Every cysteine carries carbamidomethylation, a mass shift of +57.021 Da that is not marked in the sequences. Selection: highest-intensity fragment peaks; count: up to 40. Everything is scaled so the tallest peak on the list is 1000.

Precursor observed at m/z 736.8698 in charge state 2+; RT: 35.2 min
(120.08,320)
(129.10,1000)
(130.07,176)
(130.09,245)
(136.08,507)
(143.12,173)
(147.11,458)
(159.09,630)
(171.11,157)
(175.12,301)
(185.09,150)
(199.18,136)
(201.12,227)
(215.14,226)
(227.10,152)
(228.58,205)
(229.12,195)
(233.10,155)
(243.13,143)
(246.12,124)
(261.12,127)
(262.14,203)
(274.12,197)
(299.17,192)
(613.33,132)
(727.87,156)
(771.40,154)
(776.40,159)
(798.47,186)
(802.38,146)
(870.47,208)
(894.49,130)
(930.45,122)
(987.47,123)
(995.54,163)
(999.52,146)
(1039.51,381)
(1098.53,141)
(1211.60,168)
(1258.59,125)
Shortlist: {"PENHTAFSTLIDK": "confident"}
Modifications: none
Formula: C65H101N17O22
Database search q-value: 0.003
Protein: TBC1 domain family member 31 (TBC1D31, Q96DN5)
Residues: 441-453
Observed mass: 1471.725 Da
Peptide ends: one end was not made by the enzyme
Order taken from the database: P1-E2, N3-H4, A6-L10
What each peak is: y1-H2O 129.10 | y1 147.11 | immonium F 120.08 | y1-NH3 130.09 | y2 262.14 | b11 1211.60 | y9 995.54 | prec-H2O^2 727.87 | b2 227.10 | b10 1098.53 | y8 894.49

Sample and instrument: The biological material was derived from Homo sapiens. Conditions of this sample: material: stress granule immunoprecipitate; genotype: FUS wild type; treatment: anti-GFP pull-down (GFP-G3BP1); stress: sodium arsenite 0.5 mM. The proteins had been digested by trypsin. Fragment spectra were generated by HCD and measured on Orbitrap Exploris 480.